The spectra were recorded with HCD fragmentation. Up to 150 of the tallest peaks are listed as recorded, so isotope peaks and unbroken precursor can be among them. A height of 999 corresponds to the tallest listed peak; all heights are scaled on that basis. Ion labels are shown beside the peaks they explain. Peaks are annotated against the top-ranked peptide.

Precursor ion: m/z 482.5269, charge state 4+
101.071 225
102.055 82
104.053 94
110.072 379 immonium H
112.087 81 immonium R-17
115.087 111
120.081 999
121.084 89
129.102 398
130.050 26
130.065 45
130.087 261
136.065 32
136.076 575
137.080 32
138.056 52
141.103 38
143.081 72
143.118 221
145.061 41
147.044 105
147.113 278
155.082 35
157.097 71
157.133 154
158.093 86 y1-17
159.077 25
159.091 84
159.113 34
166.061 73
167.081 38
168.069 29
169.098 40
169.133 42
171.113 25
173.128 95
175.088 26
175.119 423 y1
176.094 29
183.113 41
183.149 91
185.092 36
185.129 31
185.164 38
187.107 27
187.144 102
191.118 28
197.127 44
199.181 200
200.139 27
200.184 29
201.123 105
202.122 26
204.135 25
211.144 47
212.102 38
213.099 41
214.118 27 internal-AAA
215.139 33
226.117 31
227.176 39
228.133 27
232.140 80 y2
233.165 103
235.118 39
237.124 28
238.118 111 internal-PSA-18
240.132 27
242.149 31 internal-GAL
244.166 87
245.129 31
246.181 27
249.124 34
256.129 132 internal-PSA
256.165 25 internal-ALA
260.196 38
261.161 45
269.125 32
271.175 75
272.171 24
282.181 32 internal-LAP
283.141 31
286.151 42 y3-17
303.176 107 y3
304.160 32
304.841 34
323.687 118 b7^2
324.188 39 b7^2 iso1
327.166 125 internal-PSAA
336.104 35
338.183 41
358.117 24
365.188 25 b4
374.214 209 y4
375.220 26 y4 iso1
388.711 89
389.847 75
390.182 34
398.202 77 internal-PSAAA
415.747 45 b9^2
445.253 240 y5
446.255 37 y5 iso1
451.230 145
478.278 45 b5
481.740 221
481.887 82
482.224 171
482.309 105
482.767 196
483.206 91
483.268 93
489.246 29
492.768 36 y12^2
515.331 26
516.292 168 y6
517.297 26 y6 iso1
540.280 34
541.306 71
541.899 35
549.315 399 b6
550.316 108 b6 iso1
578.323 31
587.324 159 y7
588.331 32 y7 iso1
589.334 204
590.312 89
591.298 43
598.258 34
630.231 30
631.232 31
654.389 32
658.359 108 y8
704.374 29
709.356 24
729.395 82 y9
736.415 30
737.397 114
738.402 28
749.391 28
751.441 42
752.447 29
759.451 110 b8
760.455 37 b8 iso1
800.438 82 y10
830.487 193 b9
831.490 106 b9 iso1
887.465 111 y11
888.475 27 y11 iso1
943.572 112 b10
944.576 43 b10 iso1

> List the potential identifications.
{"VHGALAPLAIPSAAAAAAAAGR": 0.99}

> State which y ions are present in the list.
y1, y2, y3, y4, y5, y6, y7, y8, y9, y10, y11 and y12.

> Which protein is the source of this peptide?
Polypyrimidine tract-binding protein 1 (PTBP1, P26599), residues 330 to 351.

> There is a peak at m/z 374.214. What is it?
The ion at m/z 374.214 is y4, corresponding to the last 4 residues (AAGR), charge 1+.